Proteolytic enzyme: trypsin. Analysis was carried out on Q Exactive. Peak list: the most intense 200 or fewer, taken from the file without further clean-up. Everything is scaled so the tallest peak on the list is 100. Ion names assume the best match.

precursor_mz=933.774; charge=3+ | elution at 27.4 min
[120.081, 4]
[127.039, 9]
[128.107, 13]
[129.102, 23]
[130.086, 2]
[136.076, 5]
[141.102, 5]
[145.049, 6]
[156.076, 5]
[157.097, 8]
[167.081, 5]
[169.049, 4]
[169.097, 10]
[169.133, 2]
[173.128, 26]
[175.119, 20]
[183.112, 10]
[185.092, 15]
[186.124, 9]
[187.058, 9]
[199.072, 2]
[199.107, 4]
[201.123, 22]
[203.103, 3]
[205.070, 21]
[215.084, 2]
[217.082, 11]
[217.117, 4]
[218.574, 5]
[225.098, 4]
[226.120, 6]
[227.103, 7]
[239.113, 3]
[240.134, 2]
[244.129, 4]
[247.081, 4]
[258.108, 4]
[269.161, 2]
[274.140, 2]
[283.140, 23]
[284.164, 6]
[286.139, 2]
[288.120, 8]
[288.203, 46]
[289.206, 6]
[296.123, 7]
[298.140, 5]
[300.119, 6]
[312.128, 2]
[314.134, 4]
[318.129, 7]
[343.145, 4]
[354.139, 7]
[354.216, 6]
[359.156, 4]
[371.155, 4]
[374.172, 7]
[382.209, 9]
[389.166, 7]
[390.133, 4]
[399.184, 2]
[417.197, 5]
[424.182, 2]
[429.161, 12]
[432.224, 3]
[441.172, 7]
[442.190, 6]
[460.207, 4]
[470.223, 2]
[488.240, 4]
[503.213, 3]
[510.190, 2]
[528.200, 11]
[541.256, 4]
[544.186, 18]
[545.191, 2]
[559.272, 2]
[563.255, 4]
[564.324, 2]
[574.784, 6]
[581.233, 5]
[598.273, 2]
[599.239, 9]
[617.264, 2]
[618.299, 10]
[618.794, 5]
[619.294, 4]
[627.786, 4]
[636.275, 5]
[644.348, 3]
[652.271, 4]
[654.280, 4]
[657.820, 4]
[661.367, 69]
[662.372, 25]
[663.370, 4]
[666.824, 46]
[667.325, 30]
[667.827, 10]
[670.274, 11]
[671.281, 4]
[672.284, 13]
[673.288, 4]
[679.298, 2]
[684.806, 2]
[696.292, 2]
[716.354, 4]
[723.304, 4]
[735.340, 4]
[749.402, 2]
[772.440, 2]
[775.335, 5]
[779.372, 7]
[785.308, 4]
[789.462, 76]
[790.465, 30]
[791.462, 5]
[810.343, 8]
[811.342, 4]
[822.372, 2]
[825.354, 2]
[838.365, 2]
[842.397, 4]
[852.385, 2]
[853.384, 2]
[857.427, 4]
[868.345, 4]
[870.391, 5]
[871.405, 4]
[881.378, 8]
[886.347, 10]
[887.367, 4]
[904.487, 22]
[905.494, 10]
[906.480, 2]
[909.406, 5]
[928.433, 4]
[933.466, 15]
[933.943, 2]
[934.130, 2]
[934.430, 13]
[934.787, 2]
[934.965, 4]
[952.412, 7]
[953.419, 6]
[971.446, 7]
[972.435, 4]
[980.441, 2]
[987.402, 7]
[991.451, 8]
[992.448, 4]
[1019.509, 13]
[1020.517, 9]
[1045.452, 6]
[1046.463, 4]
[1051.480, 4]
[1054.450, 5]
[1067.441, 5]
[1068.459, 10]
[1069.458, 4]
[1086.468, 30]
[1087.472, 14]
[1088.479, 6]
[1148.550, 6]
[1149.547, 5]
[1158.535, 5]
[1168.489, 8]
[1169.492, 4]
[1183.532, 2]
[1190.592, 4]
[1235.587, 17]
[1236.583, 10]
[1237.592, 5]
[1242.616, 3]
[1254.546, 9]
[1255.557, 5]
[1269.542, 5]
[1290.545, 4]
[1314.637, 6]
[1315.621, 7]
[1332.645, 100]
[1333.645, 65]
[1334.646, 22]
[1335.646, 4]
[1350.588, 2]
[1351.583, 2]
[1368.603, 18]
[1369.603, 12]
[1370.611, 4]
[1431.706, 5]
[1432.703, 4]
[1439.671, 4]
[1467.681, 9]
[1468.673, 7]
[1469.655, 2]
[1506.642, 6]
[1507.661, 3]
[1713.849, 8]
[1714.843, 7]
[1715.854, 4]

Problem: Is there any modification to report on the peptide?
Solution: None.

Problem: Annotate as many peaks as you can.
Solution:
* 175.119 = y1 +R
* 288.203 = y2 +I
* 661.367 = y5 +PFE
* 789.462 = y6 +K
* 904.487 = y7 +D
* 1019.509 = y8 +D
* 1148.550 = y9 +E
* 574.784 = y9^2+
* 1235.587 = y10 +S
* 618.299 = y10^2+
* 1332.645 = y11 +P
* 666.824 = y11^2+
* 1431.706 = y12 +V
* 716.354 = y12^2+
* 1713.849 = y15 +PAN
* 857.427 = y15^2+
* 201.123 = b2 +VT
* 417.197 = b4 +TD
* 488.240 = b5 +A
* 559.272 = b6 +A
* 870.391 = b9 +SSH
* 971.446 = b10 +T
* 1086.468 = b11 +D
* 1183.532 = b12 +P
* 1254.546 = b13 +A
* 627.786 = b13^2+
* 1368.603 = b14 +N
* 684.806 = b14^2+
* 1467.681 = b15 +V
* 644.348 = y5-NH3
* 772.440 = y6-NH3
* 1314.637 = y11-H2O
* 1315.621 = y11-NH3
* 657.820 = y11-H2O^2+
* 183.112 = b2-H2O
* 284.164 = b3-H2O
* 399.184 = b4-H2O
* 470.223 = b5-H2O
* 541.256 = b6-H2O
* 852.385 = b9-H2O
* 1068.459 = b11-H2O
* 1350.588 = b14-H2O
* 173.128 = a2
* 842.397 = a9
* 1439.671 = a15
* 141.102 = internal PA-CO
* 157.097 = internal PS-CO
* 167.081 = internal PS-H2O
* 169.097 = internal PA
* 185.092 = internal PS
* 199.072 = internal TD-H2O
* 203.103 = internal TT
* 217.082 = internal TD
* 225.098 = internal SH
* 239.113 = internal HT
* 244.129 = internal DK
* 258.108 = internal DAA
* 283.140 = internal PAN
* 288.120 = internal TDA
* 296.123 = internal TDP-H2O
* 300.119 = internal TTD-H2O
* 312.128 = internal SSH
* 314.134 = internal TDP
* 318.129 = internal TTD
* 354.139 = internal HTD
* 359.156 = internal DDK
* 374.172 = internal PFE
* 382.209 = internal PANV
* 389.166 = internal TTDA
* 429.161 = internal PSED
* 441.172 = internal SHTD
* 544.186 = internal PSEDD
* 672.284 = internal PSEDDK
* 120.081 = immonium F
* 289.206 = y2 M+1
* 545.191 = internal PSEDD M+1
* 662.372 = y5 M+1
* 663.370 = y5 M+2
* 667.325 = y11^2+ M+1
* 667.827 = y11^2+ M+2
* 673.288 = internal PSEDDK M+1
* 790.465 = y6 M+1
* 791.462 = y6 M+2
* 853.384 = b9-H2O M+1
* 905.494 = y7 M+1
* 1020.517 = y8 M+1
* 1069.458 = b11-H2O M+1
* 1087.472 = b11 M+1
* 1088.479 = b11 M+2
* 1149.547 = y9 M+1
* 1236.583 = y10 M+1
* 1237.592 = y10 M+2
* 1255.557 = b13 M+1
* 1333.645 = y11 M+1
* 1334.646 = y11 M+2
* 1335.646 = y11 M+3
* 1351.583 = b14-H2O M+1
* 1369.603 = b14 M+1
* 1370.611 = b14 M+2
* 1432.703 = y12 M+1
* 1468.673 = b15 M+1
* 1714.843 = y15 M+1
* 1715.854 = y15 M+2

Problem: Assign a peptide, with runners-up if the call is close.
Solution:
#1 VTTDAASSHTDPANVPSEDDKPFEIR - very strong, 99%

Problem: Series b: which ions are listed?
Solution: b2, b4, b5, b6, b9, b10, b11, b12, b13, b14 and b15.

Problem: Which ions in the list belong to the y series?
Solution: y1, y2, y5, y6, y7, y8, y9, y10, y11, y12 and y15.